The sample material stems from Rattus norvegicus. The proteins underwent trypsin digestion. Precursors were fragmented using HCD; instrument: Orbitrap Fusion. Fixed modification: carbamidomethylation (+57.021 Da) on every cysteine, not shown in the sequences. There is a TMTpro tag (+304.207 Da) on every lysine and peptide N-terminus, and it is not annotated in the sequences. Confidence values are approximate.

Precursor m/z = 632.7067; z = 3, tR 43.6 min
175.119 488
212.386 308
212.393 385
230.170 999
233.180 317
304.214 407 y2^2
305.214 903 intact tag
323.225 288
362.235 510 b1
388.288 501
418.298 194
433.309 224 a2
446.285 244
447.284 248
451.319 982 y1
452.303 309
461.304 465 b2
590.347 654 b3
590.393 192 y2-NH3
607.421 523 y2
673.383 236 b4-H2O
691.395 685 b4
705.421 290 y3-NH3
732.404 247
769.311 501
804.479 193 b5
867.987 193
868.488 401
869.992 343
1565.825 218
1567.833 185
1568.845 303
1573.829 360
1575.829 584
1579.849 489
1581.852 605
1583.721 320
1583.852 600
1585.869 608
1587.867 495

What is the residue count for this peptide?
The peptide is 11 residues long.

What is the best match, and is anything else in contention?
GVETLQEIDRK, 99%

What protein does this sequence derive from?
WWC family member 3 (Wwc3, M0R8P6), residues 410 to 420.